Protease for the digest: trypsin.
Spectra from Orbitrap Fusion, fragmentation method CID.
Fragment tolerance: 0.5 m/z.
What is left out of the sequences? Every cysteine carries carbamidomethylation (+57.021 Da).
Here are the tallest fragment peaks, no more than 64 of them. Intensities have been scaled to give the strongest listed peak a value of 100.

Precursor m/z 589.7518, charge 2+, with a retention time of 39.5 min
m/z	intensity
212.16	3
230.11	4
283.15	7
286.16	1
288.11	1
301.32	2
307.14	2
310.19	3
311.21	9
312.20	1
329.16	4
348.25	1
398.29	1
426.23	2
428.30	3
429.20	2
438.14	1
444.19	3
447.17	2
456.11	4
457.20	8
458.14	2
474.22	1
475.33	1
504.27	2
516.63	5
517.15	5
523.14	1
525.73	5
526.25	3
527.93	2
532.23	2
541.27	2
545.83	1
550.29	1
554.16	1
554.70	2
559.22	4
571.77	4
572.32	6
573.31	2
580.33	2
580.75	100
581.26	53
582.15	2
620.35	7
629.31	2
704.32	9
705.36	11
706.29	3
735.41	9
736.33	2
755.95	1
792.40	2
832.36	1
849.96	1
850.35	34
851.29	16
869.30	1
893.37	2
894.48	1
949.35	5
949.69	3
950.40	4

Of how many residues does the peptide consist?
Number of residues: 10.

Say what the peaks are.
310.19 = y2; 457.20 = y3; 620.35 = y4; 735.41 = y5; 850.35 = y6; 949.35 = y7; 525.73 = y8^2+; 230.11 = b3; 329.16 = b4; 444.19 = b5; 559.22 = b6; 212.16 = b3-H2O; 311.21 = b4-H2O; 426.23 = b5-H2O; 541.27 = b6-H2O; 704.32 = b7-H2O; 301.32 = a4; 580.75 = precursor-H2O^2+; 458.14 = y3 iso1; 736.33 = y5 iso1

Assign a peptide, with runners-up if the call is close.
1. AGTVDDYM(+15.99)YK - 0.99

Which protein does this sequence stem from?
AAA+ ATPase domain-containing protein (AB1Y20_006313, A0AB34J2D3), residues 112 to 121.